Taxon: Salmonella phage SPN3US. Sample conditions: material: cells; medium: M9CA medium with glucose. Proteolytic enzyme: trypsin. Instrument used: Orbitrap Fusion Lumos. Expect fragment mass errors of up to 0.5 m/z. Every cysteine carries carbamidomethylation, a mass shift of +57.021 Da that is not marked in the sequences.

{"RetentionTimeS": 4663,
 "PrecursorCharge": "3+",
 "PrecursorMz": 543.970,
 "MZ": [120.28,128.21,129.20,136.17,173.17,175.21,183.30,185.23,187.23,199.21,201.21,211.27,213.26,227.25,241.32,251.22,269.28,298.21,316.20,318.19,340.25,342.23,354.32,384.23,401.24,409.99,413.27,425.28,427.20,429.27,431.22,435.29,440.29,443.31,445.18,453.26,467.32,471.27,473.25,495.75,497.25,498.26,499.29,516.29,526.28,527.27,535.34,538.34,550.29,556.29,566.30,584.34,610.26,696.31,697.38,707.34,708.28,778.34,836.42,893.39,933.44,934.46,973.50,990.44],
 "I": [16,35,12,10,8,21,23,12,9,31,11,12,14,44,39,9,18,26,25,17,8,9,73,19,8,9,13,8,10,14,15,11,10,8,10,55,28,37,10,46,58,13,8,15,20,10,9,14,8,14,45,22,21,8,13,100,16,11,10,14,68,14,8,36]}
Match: [Acetyl]-LIDSIIPEPLGGAHR
ID confidence: strong, 85%
Not ruled out: none of these (very weak, 15%)
PTMs: acetylation on the N-terminus
Formula: C73H120N20O22
Intensity explained: 55%
Backbone bonds with an ion: 11 of 14
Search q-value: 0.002
Fragment ions: 128.21 (a1) | 175.21 (y1) | 241.32 (a2) | 251.22 (b2-18) | 269.28 (b2) | 354.32 (y7(2+)) | 384.23 (b3) | 440.29 (y4) | 443.31 (a4) | 453.26 (b4-18 or b8-18(2+)) | 467.32 (y9(2+)) | 471.27 (b4) | 497.25 (y5) | 498.26 (y5 iso1) | 538.34 (prec-18(3+)) | 566.30 (b5-18) | 584.34 (b5) | 610.26 (y6) | 697.38 (b6) | 707.34 (y7) | 708.28 (y7 iso1) | 836.42 (y8) | 933.44 (y9) | 934.46 (y9 iso1)